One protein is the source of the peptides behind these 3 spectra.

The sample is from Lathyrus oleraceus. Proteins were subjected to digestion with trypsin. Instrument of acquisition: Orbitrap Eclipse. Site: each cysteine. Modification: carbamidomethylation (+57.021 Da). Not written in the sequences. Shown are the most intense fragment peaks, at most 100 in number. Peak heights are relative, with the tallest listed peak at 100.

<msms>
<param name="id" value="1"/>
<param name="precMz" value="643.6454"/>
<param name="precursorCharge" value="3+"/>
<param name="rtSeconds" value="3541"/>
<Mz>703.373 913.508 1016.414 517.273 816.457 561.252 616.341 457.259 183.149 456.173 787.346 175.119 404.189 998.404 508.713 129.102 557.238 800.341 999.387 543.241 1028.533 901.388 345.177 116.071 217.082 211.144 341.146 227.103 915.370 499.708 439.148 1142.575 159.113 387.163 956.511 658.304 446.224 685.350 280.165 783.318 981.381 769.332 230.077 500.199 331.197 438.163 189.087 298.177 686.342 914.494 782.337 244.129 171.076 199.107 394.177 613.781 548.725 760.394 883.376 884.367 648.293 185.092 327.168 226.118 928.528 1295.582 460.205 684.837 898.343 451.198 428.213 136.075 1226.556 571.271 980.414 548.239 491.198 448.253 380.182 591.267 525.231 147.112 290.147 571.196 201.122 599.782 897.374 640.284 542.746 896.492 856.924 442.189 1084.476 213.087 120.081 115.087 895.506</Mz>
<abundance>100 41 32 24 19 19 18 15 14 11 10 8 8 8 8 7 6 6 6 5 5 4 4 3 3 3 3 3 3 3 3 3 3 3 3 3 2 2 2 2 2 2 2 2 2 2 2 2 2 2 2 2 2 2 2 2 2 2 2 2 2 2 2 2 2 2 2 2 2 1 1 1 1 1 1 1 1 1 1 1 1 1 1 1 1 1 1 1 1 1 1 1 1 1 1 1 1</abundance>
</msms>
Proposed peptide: TDKTDPENDPISVLNDR 99%
Assignments:
175.12 y1
183.15 PI-CO internal
185.09 DP-CO internal
189.09 a2
199.11 PE-CO internal
201.12 IS internal
211.14 PI internal
213.09 DP internal
217.08 b2
227.10 PE internal
230.08 ND internal
244.13 DK internal
280.17 PIS-H2O internal
290.15 y2
298.18 PIS internal
327.17 b3-H2O
341.15 PEN internal
345.18 b3
387.16 y3-NH3
394.18 b7++
404.19 y3
428.21 b4-H2O
442.19 b8-H2O++
446.22 b4
448.25 y8-H2O++
451.20 b8++
456.17 DPEN internal
457.26 y8++
460.21 DKTD internal
499.71 b9-H2O++
500.20 b9-NH3++
508.71 b9++
517.27 y4
543.24 b5-H2O
548.73 b10-NH3++
557.24 b10++
561.25 b5
613.78 b11++
616.34 y5
648.29 b12-H2O++
658.30 b6
684.84 y12++
686.34 y6-NH3
703.37 y6
769.33 b7-H2O
787.35 b7
816.46 y7
856.92 y15++
883.38 b8-H2O
884.37 b8-NH3
895.51 y8-H2O
896.49 y8-NH3
901.39 b8
913.51 y8
998.40 b9-H2O
999.39 b9-NH3
1016.41 b9
1028.53 y9
1142.58 y10
1226.56 b11
1295.58 b12-H2O

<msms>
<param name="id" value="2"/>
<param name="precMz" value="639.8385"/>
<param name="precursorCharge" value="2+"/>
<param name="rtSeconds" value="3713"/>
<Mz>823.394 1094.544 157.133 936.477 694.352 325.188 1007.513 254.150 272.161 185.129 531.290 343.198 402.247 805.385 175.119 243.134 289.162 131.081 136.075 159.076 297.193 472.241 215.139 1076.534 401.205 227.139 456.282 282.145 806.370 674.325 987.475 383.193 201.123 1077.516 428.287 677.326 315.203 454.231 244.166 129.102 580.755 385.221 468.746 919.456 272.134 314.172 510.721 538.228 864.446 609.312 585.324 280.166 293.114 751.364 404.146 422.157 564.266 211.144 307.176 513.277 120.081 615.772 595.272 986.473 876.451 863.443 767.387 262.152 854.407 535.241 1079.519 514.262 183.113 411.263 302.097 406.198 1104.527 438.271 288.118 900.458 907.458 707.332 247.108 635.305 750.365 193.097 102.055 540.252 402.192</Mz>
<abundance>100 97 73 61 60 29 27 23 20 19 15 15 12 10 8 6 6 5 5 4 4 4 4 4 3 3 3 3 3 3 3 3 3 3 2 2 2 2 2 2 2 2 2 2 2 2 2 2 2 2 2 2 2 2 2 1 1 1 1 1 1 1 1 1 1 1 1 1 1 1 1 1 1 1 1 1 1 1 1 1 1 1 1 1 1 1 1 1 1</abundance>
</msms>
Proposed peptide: AISAIEYELNR 99%
Assignments:
102.06 immonium E
131.08 SA-CO internal
136.08 immonium Y
157.13 a2
159.08 SA internal
175.12 y1
183.11 IS-H2O internal
185.13 b2
201.12 IS internal
215.14 IE-CO internal
243.13 IE internal
244.17 a3
254.15 b3-H2O
272.13 y2-NH3
272.16 b3
289.16 y2
293.11 EY internal
314.17 AIE internal
315.20 a4
325.19 b4-H2O
343.20 b4
385.22 y3-NH3
401.21 SAIE internal
402.25 y3
404.15 EYE-H2O internal
406.20 IEY internal
422.16 EYE internal
428.29 a5
438.27 b5-H2O
456.28 b5
468.75 y7++
513.28 y4-H2O
514.26 y4-NH3
531.29 y4
535.24 IEYE internal
585.32 b6
677.33 y5-NH3
694.35 y5
805.39 y6-H2O
806.37 y6-NH3
823.39 y6
919.46 y7-NH3
936.48 y7
1007.51 y8
1076.53 y9-H2O
1077.52 y9-NH3
1094.54 y9

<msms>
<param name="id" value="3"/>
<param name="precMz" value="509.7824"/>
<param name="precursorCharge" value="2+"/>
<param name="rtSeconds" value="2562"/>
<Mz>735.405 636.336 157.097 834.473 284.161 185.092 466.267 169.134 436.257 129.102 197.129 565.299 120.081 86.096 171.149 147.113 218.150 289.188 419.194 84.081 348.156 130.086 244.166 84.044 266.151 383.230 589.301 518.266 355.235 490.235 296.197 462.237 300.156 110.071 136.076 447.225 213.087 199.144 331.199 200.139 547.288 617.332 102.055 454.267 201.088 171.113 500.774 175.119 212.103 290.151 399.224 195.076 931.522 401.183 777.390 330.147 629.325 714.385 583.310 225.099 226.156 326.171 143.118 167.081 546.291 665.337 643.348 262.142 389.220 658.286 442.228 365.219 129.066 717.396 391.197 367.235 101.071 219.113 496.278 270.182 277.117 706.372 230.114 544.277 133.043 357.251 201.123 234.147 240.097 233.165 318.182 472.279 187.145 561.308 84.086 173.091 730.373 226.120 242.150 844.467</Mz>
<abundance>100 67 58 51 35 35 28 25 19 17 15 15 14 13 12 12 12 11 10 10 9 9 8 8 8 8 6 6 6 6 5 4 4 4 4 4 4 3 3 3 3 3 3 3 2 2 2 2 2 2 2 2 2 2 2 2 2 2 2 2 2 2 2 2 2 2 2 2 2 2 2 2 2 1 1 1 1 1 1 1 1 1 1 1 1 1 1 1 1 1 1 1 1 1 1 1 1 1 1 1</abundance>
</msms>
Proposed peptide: SPVVAEFAAK 99%
Assignments:
84.04 immonium E-H2O
84.08 immonium K-NH3
102.06 immonium E
120.08 immonium F
129.10 y1-H2O
130.09 y1-NH3
143.12 VA-CO internal
147.11 y1
157.10 a2
167.08 b2-H2O
169.13 PV-CO internal
171.11 VA internal
171.15 VV-CO internal
173.09 AE-CO internal
185.09 b2
197.13 PV internal
199.14 VV internal
200.14 y2-H2O
201.09 AE internal
201.12 y2-NH3
218.15 y2
219.11 FA internal
266.15 b3-H2O
270.18 VVA internal
277.12 EF internal
284.16 b3
289.19 y3
290.15 FAA internal
296.20 PVV internal
300.16 VAE internal
330.15 AEF-H2O internal
348.16 AEF internal
355.24 a4
365.22 b4-H2O
367.24 PVVA internal
383.23 b4
399.22 VVAE internal
419.19 AEFA internal
436.26 y4
447.23 VAEF internal
454.27 b5
466.27 y9++
496.28 PVVAE internal
500.77 precursor-H2O++
547.29 y5-H2O
565.30 y5
583.31 b6
636.34 y6
643.35 PVVAEF internal
717.40 y7-H2O
730.37 b7
735.41 y7
834.47 y8
931.52 y9

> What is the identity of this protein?
Uncharacterized protein (KIW84_033081, A0A9D4XV02, Pisum sativum).

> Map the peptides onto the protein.
TDKTDPENDPISVLNDR (69-85), SPVVAEFAAK (257-266), AISAIEYELNR (470-480).

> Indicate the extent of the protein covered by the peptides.
Sequence coverage is 5% (38 of 831 residues).